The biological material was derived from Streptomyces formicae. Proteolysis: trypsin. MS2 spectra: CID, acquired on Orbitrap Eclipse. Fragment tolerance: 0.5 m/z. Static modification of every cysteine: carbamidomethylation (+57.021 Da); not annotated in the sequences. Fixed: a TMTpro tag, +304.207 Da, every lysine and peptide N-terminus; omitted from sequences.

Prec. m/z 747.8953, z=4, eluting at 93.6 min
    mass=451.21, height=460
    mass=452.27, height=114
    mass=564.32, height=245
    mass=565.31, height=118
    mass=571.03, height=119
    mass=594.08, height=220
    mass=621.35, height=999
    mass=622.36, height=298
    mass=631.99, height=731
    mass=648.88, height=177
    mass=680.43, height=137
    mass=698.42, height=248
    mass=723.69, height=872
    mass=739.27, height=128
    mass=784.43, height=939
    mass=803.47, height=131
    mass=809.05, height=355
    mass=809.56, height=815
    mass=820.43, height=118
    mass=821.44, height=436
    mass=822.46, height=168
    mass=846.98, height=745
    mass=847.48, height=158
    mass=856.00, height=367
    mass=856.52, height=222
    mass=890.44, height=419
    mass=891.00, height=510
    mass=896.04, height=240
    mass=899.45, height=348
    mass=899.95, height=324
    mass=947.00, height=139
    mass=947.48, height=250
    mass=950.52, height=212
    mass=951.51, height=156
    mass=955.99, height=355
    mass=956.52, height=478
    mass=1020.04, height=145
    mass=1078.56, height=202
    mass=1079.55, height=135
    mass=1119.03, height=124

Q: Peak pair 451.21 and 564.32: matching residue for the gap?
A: The separation is 113.11, consistent with leucine or isoleucine (L/I) at residue mass 113.08.

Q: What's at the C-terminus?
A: Arginine, symbol R.

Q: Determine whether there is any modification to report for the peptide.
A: Modifications to report: none.

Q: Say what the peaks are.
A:
451.21 y3
452.27 y3 iso1
564.32 y4
565.31 y4 iso1
571.03 b8 2+
621.35 y5
622.36 y5 iso1
648.88 b10 2+
698.42 b11 2+
803.47 y7-H2O
820.43 b13 2+
821.44 y7
822.46 y7 iso1
846.98 y15 2+
856.00 b14 2+
890.44 b15-H2O 2+
899.45 b15 2+
947.00 b16-H2O 2+
950.52 y8
951.51 y8 iso1
955.99 b16 2+
1020.04 b17 2+ or y19-H2O 2+
1078.56 y9
1079.55 y9 iso1
1119.03 b19-H2O 2+

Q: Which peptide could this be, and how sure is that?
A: ATQDVLHAGVVEDASLQESLGLFER
Conf.: 99%

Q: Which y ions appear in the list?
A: y3, y4, y5, y7, y8, y9 and y15.

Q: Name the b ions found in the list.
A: b8, b10, b11, b13, b14, b15 and b16.

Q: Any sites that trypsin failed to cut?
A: Missed cleavages: none.